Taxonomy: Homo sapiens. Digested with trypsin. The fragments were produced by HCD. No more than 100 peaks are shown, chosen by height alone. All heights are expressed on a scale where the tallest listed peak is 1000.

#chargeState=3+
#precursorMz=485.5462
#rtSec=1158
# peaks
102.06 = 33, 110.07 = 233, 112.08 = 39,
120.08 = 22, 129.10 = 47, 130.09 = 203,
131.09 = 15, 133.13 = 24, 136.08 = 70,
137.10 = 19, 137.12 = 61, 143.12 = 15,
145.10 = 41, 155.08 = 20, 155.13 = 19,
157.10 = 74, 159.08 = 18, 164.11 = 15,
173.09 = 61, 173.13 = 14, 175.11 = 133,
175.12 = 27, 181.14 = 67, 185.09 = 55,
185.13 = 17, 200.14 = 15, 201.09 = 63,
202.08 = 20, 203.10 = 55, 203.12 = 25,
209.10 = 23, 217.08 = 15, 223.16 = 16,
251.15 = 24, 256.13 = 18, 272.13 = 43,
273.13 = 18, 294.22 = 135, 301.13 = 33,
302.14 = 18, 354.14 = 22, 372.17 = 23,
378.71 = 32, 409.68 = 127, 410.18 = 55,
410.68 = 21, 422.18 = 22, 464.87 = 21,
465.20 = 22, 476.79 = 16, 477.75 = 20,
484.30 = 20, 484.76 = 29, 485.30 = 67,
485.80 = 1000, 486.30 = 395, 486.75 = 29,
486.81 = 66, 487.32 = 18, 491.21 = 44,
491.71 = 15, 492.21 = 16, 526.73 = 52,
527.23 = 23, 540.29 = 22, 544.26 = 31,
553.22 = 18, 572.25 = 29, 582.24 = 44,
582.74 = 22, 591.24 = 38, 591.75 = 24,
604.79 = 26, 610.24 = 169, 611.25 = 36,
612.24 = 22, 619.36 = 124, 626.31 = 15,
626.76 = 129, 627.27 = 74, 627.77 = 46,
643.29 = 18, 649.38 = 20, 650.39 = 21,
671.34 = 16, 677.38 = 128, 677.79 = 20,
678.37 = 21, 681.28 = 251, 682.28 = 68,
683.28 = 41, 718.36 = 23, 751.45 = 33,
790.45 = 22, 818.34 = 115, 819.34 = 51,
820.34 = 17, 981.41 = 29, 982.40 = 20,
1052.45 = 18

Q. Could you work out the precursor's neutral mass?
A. Take the m/z, subtract 1.00728, multiply what remains by 3, and you get 1453.617 Da.

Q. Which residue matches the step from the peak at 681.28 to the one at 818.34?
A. The observed gap, 137.06, agrees with the residue mass of histidine (H), 137.06.

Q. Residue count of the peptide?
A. It contains 13 residues.

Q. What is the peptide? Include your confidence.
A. TTAEAYHAGMC[Carbamidomethyl]SR
Posterior probability: 99%

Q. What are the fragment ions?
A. immonium E = 102.06 | immonium H = 110.07 | immonium Y = 136.08 | TA-28 internal = 145.10 | TA-18 internal = 155.08 | TA internal = 173.09 | a2 = 175.11 | y1 = 175.12 | b2-18 = 185.09 | AE internal = 201.09 | b2 = 203.10 | HA internal = 209.10 | b3-18 = 256.13 | AEA internal = 272.13 | YH-28 internal = 273.13 | YH internal = 301.13 | TAE internal = 302.14 | AYH internal = 372.17 | y7^2 = 409.68 | y7^2 M+1 = 410.18 | y7^2 M+2 = 410.68 | y3 = 422.18 | y8^2 = 491.21 | y8^2 M+1 = 491.71 | y8^2 M+2 = 492.21 | y9^2 = 526.73 | y9^2 M+1 = 527.23 | y4 = 553.22 | y10-18^2 = 582.24 | y10-18^2 M+1 = 582.74 | y10^2 = 591.24 | y10^2 M+1 = 591.75 | y5 = 610.24 | y5 M+1 = 611.25 | y11^2 = 626.76 | y11^2 M+1 = 627.27 | y11^2 M+2 = 627.77 | y6 = 681.28 | y6 M+1 = 682.28 | y6 M+2 = 683.28 | y7 = 818.34 | y7 M+1 = 819.34 | y8 = 981.41 | y9 = 1052.45

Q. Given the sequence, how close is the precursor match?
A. Theory gives m/z 485.5432; the error is then +6.1 ppm.

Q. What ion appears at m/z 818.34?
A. That peak, m/z 818.34, is y7: the last 7 residues (HAGMCSR), charge 1+.

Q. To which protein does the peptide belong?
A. ATP-dependent DNA helicase Q4 (RECQL4, O94761), residues 739 to 751.